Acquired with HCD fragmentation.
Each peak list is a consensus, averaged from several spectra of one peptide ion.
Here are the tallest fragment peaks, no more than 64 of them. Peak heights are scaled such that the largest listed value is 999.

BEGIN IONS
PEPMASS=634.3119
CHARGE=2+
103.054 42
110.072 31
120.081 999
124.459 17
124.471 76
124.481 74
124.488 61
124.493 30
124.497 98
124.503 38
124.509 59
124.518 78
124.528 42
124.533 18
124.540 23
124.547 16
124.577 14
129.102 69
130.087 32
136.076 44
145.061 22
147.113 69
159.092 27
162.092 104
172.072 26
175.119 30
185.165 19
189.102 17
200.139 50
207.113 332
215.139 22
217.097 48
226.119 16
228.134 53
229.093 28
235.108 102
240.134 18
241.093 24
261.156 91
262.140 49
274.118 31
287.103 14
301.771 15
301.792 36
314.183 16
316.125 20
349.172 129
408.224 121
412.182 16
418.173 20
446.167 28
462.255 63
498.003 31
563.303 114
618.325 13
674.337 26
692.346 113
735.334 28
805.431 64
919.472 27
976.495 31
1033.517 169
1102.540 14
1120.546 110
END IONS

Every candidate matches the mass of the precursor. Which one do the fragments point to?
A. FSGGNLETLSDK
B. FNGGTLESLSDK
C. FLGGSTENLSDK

The answer is A. Matches among the b and y ions: 11 for A, 6 for B and 9 for C.

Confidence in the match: 99%
Annotation:
120.081 → immonium F
129.102 → y1-18
130.087 → y1-17
145.061 → int SG
147.113 → y1
172.072 → int GN
200.139 → int NL-28
207.113 → a2
215.139 → int TL
217.097 → b2-18
228.134 → int NL
229.093 → int GGN
235.108 → b2
262.140 → y2
274.118 → b3-18
316.125 → int SGGN
349.172 → y3
446.167 → b5-17
462.255 → y4
563.303 → y5
674.337 → y6-18
692.346 → y6
805.431 → y7
976.495 → y9
1033.517 → y10
1102.540 → y11-18
1120.546 → y11